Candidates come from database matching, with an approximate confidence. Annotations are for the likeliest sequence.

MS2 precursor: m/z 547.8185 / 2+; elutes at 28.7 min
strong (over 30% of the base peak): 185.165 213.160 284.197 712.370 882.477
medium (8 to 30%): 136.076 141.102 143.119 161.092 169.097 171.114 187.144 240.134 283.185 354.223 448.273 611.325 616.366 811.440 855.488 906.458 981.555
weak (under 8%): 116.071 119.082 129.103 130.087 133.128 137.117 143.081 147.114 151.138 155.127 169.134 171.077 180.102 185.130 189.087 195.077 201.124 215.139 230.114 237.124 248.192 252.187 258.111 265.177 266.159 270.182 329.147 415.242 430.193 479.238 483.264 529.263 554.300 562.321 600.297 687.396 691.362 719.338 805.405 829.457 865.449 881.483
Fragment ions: 137.117 = y1-H2O | 143.119 = internal-VA-CO | 155.127 = y1 | 171.114 = internal-VA | 185.165 = a2 | 201.124 = internal-VT | 213.160 = b2 | 230.114 = internal-TGA | 258.111 = internal-GAE | 265.177 = y2-H2O | 266.159 = y2-NH3 | 270.182 = internal-VAV | 283.185 = y2 | 284.197 = b3 | 329.147 = internal-EAQ | 354.223 = y3 | 483.264 = y4 | 554.300 = y5 | 611.325 = y6 | 712.370 = y7 | 811.440 = y8 | 865.449 = y9-NH3 | 882.477 = y9 | 981.555 = y10
Candidate: IVAVTGAEAQK[+8.0142]
Confidence: almost certain
Intensity explained: 66% | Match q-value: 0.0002 | Protein: Alanine--tRNA ligase, cytoplasmic (AARS1, P49588) | Taxon: Homo sapiens | Order not fixed by the main ion series: none

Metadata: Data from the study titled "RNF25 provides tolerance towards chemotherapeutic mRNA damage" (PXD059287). The sample was obtained from Homo sapiens. SILAC HAP1 lysates (RIPA, 500 mM NaCl, sonication) pooled 1:1:1, acetone precipitated, trypsin digested; diGly antibody or TiO2 enrichment, SCX fractionation, StageTips; nanoLC C18 55 cm, DDA top15 HCD on Orbitrap. The sample: strain: HAP1; material: cells; dose: 5 µM; time: 4 hours; extract: diGly (ubiquitin remnant) peptide enrichment. Digestion protease: trypsin. For these measurements the instrument was Q Exactive Plus and fragmentation was done by HCD.